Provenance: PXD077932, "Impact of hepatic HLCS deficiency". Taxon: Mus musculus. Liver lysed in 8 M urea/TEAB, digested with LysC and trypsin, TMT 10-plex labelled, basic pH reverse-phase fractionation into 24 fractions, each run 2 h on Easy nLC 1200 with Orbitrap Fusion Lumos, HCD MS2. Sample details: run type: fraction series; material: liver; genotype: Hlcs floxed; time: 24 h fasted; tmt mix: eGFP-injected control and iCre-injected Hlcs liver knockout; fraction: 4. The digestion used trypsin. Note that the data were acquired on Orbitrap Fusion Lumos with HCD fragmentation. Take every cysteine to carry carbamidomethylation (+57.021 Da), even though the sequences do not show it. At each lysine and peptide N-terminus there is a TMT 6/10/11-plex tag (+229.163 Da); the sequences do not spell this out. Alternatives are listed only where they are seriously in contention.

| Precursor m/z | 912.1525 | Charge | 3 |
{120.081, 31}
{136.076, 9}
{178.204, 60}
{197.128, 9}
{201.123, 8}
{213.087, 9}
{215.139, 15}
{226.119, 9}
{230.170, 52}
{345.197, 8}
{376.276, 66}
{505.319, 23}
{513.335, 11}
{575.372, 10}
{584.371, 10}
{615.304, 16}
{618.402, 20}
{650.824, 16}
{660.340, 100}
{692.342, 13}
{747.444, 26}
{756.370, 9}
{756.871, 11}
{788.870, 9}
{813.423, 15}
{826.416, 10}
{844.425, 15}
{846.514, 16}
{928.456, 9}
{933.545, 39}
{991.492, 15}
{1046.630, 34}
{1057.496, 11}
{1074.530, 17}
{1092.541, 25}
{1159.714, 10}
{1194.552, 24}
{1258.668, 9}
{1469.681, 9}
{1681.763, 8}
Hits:
1. DSLDPSFTHAM(ox)QLLSVEIEK (confidence 0.99)
Modifications: oxidation on M11
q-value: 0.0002
Taxon: Mus musculus
Precursor neutral mass: 2733.436 Da
Ions assigned:
120.081: immonium F
201.123: int. SL
213.087: int. DP
230.170: tag ion
345.197: b1
376.276: y1
505.319: y2
615.304: b9^2
618.402: y3
650.824: b10^2
660.340: b4
747.444: y4
826.416: b6-H2O
844.425: b6
846.514: y5
933.545: y6
991.492: b7
1046.630: y7
1074.530: b8-H2O
1092.541: b8
1159.714: y8